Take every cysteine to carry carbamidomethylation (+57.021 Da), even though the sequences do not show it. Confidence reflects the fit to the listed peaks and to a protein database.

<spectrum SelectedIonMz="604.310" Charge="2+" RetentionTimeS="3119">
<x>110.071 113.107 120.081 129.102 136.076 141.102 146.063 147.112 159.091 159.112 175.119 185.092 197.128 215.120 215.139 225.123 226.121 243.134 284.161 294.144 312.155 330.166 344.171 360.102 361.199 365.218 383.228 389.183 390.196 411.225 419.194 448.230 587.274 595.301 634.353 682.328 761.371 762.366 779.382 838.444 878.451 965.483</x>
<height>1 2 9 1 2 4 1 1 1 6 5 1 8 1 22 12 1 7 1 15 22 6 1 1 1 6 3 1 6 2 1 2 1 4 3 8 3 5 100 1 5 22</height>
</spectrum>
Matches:
  ELSVPSFSWR (prob. 99%)
Mods: none; Molecular formula: C56H82N14O16; Monoisotopic mass: 1206.6033 Da; Explained intensity: 81%; Backbone bonds with an ion: 8 of 9; Measured neutral mass: 1206.605 Da; Order not shown by the fragments: E1-L2
Identified fragments: imm(F) (120.081); imm(W) (159.091); y1 (175.119); PS internal (185.092); VP internal (197.128); a2 (215.139); b2-H2O (225.123); b2 (243.134); SVP internal (284.161); b3-H2O (312.155); b3 (330.166); y2-NH3 (344.171); y2 (361.199); y6(2+) (390.196); b4-H2O (411.225); PSFS internal (419.194); y3 (448.230); y4 (595.301); y5 (682.328); y6-H2O (761.371); y6 (779.382); y7 (878.451); y8 (965.483)

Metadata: The sample material stems from Homo sapiens. MS/MS fragmentation: HCD.